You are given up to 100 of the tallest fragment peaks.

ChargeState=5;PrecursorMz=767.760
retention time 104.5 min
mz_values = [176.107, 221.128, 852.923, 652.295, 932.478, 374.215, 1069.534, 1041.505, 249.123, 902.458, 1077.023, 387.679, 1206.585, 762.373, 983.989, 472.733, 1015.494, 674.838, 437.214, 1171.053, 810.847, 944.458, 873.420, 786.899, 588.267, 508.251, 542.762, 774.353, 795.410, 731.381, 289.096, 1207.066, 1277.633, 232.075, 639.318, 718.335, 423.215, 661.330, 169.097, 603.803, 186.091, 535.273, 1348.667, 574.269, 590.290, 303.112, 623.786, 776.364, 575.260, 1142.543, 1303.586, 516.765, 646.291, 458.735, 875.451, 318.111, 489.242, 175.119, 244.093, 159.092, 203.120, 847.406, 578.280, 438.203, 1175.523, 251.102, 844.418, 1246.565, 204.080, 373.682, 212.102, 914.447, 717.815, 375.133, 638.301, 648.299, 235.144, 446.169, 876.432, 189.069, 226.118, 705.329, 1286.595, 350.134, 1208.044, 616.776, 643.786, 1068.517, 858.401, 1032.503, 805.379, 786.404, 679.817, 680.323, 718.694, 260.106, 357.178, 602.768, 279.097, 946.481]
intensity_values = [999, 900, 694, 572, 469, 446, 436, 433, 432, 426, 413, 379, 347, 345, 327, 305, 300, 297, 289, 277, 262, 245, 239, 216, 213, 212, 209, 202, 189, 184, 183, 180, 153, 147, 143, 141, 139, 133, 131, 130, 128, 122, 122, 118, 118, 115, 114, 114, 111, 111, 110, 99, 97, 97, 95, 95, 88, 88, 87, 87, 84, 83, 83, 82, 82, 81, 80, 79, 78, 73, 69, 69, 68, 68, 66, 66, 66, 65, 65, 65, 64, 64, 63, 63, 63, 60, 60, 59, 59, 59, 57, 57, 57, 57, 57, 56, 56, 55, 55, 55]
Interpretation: FTPAGPDHAQVAAC[+57.0215]AGMADYVDQLAAHHGITATDAAGR
Estimated probability: 0.99
Matched intensity: 57%
Backbone bonds with an ion: 23 of 37
Protein: Aminotransferase, class V (SPO1916, Q5LS54)
Organism: Ruegeria pomeroyi
Stretches of unproven order: F1-T2, P3-A13, C14-A15, A35-G37
Peak annotations:
m/z 169.097: internal-PA
m/z 175.119: y1
m/z 189.069: internal-GM
m/z 204.080: internal-AC[+57.0215]-CO
m/z 221.128: a2
m/z 226.118: internal-PAG
m/z 232.075: internal-AC[+57.0215]
m/z 244.093: internal-DQ
m/z 249.123: b2
m/z 251.102: internal-DY-CO
m/z 260.106: internal-AGM
m/z 279.097: internal-DY
m/z 289.096: internal-C[+57.0215]AG
m/z 303.112: internal-AAC[+57.0215]
m/z 318.111: internal-MAD
m/z 350.134: internal-ADY
m/z 357.178: internal-DQL
m/z 374.215: y4
m/z 375.133: internal-GMAD
m/z 489.242: y5
m/z 535.273: y11 2+
m/z 575.260: internal-PAGPDH
m/z 590.290: y6
m/z 603.803: y12 2+
m/z 639.318: y13 2+
m/z 661.330: y7
m/z 674.838: y14 2+
m/z 731.381: y15 2+
m/z 762.373: y8
m/z 786.404: y16-H2O 2+
m/z 786.899: y16-NH3 2+
m/z 795.410: y16 2+
m/z 844.418: y17-NH3 2+
m/z 852.923: y17 2+
m/z 875.451: y9
m/z 902.458: y18 2+
m/z 932.478: y10
m/z 983.989: y19 2+
m/z 1032.503: y20-H2O 2+
m/z 1041.505: y20 2+
m/z 1068.517: y21-NH3 2+
m/z 1069.534: y11
m/z 1077.023: y21 2+
m/z 1142.543: y22 2+
m/z 1171.053: y23 2+
m/z 1206.585: y12
m/z 1277.633: y13
m/z 1286.595: y25 2+
m/z 1348.667: y14

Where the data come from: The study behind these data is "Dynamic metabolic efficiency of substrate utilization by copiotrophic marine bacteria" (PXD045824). Organisms in this study: Alteromonas macleodii and Ruegeria pomeroyi DSS-3. Sample details: strain: DSS-3; material: cells; medium: glucose + acetate. Cleavage enzyme: trypsin. Analysis was carried out on Orbitrap Fusion.